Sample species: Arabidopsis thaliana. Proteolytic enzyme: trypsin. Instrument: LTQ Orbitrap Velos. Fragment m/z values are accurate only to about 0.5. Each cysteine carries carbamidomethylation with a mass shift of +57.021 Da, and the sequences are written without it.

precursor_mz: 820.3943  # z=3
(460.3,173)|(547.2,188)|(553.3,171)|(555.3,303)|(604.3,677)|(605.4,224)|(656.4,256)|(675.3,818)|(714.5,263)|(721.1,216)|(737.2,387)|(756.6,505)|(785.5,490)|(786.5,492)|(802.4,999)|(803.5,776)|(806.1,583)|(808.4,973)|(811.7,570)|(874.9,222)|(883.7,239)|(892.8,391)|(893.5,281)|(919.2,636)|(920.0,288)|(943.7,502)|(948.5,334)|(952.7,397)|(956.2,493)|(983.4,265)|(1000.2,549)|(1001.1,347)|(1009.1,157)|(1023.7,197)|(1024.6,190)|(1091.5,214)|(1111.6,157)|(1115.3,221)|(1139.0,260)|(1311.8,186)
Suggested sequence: AEQLITDVLQEAEAGN(+0.98)TAGSGGGGGR [medium, 75%]
Neutral mass: 2458.161 Da
Fragment matches:
(460.3,173) y6|(547.2,188) y7|(553.3,171) unknown|(555.3,303) b5|(604.3,677) y8|(605.4,224) y8 isotope|(656.4,256) b6|(675.3,818) y9|(714.5,263) unknown|(721.1,216) b13++|(737.2,387) unknown|(756.6,505) b14++|(785.5,490) unknown|(786.5,492) unknown|(802.4,999) unknown|(803.5,776) unknown|(806.1,583) unknown|(808.4,973) unknown|(811.7,570) unknown|(874.9,222) unknown|(883.7,239) unknown|(892.8,391) b17++|(893.5,281) unknown|(919.2,636) unknown|(920.0,288) unknown|(943.7,502) unknown|(948.5,334) y12|(952.7,397) y21++|(956.2,493) unknown|(983.4,265) b9|(1000.2,549) unknown|(1001.1,347) unknown|(1009.1,157) unknown|(1023.7,197) unknown|(1024.6,190) unknown|(1091.5,214) unknown|(1111.6,157) b10|(1115.3,221) unknown|(1139.0,260) unknown|(1311.8,186) b12